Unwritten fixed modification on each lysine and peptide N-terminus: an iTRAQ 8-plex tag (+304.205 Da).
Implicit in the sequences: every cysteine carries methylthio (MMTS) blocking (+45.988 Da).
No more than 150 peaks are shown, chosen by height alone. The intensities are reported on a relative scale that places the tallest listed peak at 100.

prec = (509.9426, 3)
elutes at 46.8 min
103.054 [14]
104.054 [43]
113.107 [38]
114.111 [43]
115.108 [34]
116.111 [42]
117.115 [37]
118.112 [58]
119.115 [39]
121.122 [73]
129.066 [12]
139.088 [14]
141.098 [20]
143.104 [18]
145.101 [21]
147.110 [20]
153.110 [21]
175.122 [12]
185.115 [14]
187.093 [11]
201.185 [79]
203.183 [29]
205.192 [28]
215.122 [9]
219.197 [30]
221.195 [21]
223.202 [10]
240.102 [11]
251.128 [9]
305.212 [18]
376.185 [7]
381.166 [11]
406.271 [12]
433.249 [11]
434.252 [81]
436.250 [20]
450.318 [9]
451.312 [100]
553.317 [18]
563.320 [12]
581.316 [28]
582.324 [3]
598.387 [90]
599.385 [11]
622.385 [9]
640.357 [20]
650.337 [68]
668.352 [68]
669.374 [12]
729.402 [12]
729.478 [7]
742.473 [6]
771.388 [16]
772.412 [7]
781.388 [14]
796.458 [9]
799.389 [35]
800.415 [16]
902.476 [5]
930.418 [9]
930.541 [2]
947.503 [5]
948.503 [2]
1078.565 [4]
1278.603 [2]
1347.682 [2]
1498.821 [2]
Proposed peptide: EFSMMFK
Estimated confidence: 0.99
Could also be: none found
Mass error: -1.8 ppm; Explained intensity: 63%; From protein: Spectrin alpha chain, non-erythrocytic 1 (SPTAN1, Q13813); Species: Homo sapiens; Measured neutral mass: 1526.806 Da; Stretches of unproven order: none
Assigned peaks: 451.312 (y(1)) | 598.387 (y(2)) | 947.503 (y(5)) | 434.252 (b(1)) | 581.316 (b(2)) | 668.352 (b(3)) | 799.389 (b(4)) | 930.418 (b(5)) | 563.320 (b(2)-18) | 650.337 (b(3)-18) | 781.388 (b(4)-18) | 553.317 (a(2)) | 640.357 (a(3)) | 104.054 (M immonium) | 305.212 (cleaved tag) | 113.107 (tag reporter) | 114.111 (tag reporter) | 115.108 (tag reporter) | 116.111 (tag reporter) | 117.115 (tag reporter) | 118.112 (tag reporter) | 119.115 (tag reporter) | 121.122 (tag reporter) | 582.324 (b(2)+i) | 599.385 (y(2)+i) | 948.503 (y(5)+i)

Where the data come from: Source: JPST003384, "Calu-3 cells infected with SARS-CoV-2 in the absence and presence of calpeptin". The sample under study is from Homo sapiens. Sample conditions: strain: Calu-3; material: cells. Digestion was done with trypsin. Measured on TripleTOF 5600.